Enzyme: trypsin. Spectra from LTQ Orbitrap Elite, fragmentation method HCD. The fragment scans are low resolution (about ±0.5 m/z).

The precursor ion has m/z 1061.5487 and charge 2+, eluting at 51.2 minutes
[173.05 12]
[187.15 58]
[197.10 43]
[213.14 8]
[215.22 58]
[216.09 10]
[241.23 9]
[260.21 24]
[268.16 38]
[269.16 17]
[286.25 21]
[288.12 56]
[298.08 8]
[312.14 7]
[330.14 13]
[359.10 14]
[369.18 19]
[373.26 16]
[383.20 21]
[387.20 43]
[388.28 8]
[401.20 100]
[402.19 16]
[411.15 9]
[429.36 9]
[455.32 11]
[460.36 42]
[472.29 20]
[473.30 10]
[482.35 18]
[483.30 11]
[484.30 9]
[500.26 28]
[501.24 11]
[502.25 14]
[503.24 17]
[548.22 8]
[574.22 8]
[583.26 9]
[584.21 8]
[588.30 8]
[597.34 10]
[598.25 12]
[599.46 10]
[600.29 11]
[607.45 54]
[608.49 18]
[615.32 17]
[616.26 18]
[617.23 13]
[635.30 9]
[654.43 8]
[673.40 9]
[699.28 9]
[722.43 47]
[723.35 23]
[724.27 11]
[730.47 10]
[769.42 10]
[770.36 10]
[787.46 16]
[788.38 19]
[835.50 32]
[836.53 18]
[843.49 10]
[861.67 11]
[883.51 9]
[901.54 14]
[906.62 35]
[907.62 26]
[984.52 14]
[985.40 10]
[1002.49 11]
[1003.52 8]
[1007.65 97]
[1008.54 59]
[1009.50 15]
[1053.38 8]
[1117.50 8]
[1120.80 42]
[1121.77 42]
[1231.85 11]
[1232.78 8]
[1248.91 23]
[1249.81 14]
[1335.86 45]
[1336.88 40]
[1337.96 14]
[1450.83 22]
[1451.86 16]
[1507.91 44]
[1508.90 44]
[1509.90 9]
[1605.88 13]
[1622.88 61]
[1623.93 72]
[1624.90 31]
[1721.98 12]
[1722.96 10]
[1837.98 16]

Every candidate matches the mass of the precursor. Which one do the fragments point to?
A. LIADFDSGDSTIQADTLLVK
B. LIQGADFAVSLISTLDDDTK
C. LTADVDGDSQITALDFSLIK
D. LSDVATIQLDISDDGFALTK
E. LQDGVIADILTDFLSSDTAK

LTADVDGDSQITALDFSLIK, candidate C. The matched b and y ions number 4 for A, 5 for B, 23 for C, 0 for D and 3 for E.

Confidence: confident, 99%
Explained peaks: 401.20 b4, 1007.65 y9, 1623.93 y15+i, 1622.88 y15, 1008.54 y9+i, 187.15 a2, 215.22 b2, 607.45 y5, 722.43 y6, 1335.86 y12, 1507.91 y14, 1508.90 y14+i, 197.10 b2-H2O, 460.36 y4, 1120.80 y10, 1336.88 y12+i, 268.16 b3-H2O, 906.62 y8, 835.50 y7, 500.26 b5, 907.62 y8+i, 260.21 y2, 723.35 y6+i, 1248.91 y11, 1450.83 y13, 286.25 b3, 383.20 b4-H2O, 472.29 a5, 608.49 y5+i, 482.35 b5-H2O, 836.53 y7+i, 615.32 b6, 402.19 b4+i, 373.26 y3 or a4, 787.46 b8, 1451.86 y13+i, 984.52 b10-H2O, 1249.81 y11+i, 1605.88 y15-NH3, 1721.98 y16, 501.24 b5+i, 861.67 y16(2+), 1002.49 b10, 1722.96 y16+i, 769.42 b8-H2O, 597.34 b6-H2O, 985.40 b10-H2O+i, 1003.52 b10+i, 654.43 b7-H2O